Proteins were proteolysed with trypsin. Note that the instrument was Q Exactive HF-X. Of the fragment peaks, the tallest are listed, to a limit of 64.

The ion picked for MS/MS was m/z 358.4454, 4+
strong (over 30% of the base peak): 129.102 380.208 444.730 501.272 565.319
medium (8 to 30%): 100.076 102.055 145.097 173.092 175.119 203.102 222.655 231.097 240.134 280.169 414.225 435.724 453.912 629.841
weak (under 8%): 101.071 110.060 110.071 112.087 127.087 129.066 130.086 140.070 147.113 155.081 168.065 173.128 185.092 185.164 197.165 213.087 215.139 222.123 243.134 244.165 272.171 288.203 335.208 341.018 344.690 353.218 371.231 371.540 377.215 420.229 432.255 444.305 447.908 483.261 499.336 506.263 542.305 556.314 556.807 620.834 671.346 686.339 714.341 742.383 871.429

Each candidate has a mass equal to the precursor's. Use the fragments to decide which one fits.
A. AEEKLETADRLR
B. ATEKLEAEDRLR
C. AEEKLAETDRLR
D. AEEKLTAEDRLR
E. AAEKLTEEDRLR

Best fit: B

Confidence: very high, 99%
Annotation: 102.055 = imm E; 112.087 = imm R-NH3; 145.097 = a2+; 155.081 = b2-H2O+; 173.092 = b2+; 175.119 = y1+; 203.102 = int TE-CO; 213.087 = int TE-H2O; 215.139 = int LE-CO; 222.655 = y3++; 231.097 = int TE; 243.134 = int LE; 280.169 = y4++; 288.203 = y2+; 344.690 = y5++; 353.218 = int EKL-H2O; 371.231 = int EKL; 377.215 = y9+++; 380.208 = y6++; 420.229 = y10+++; 435.724 = y7-H2O++; 444.305 = y3+; 444.730 = y7++; 453.912 = y11+++; 501.272 = y8++; 542.305 = y4-NH3+; 556.314 = y9-H2O++; 556.807 = y9-NH3++; 565.319 = y9++; 620.834 = y10-H2O++; 629.841 = y10++; 671.346 = y5-NH3+; 742.383 = y6-NH3+; 871.429 = y7-NH3+